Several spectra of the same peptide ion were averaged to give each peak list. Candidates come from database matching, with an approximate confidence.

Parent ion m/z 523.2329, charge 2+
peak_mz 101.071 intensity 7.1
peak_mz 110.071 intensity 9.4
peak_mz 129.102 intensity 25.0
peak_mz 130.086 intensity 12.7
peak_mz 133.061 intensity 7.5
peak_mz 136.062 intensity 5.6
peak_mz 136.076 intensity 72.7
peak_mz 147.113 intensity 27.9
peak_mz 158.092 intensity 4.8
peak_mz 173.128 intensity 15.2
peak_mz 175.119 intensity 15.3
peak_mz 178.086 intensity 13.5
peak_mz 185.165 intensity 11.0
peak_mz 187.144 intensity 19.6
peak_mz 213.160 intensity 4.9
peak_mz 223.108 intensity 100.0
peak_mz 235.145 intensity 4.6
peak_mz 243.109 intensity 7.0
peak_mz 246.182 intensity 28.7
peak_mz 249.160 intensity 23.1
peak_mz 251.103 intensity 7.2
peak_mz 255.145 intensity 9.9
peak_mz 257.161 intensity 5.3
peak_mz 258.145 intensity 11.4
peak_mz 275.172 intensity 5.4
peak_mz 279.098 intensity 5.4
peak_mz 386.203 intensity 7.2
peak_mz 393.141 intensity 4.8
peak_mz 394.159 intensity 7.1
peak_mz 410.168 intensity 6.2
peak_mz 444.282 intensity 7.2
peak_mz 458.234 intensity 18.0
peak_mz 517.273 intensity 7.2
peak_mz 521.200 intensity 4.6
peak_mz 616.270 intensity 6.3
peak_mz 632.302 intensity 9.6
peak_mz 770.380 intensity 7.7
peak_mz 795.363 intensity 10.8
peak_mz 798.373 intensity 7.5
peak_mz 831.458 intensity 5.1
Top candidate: SYYDNQQK, probability 99%
Backbone bonds with an ion: 5 of 7; Species: Escherichia coli
Peak annotations: 147.113 y1, 275.172 y2, 517.273 y4, 632.302 y5, 795.363 y6, 251.103 b2, 129.102 y1-H2O, 130.086 y1-NH3, 257.161 y2-H2O, 258.145 y2-NH3, 386.203 y3-NH3, 223.108 a2, 243.109 internal-NQ, 279.098 internal-YD, 393.141 internal-YDN, 521.200 internal-YDNQ, 101.071 imm(Q), 136.076 imm(Y)

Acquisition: Taxon: Escherichia coli. Frag. method: HCD.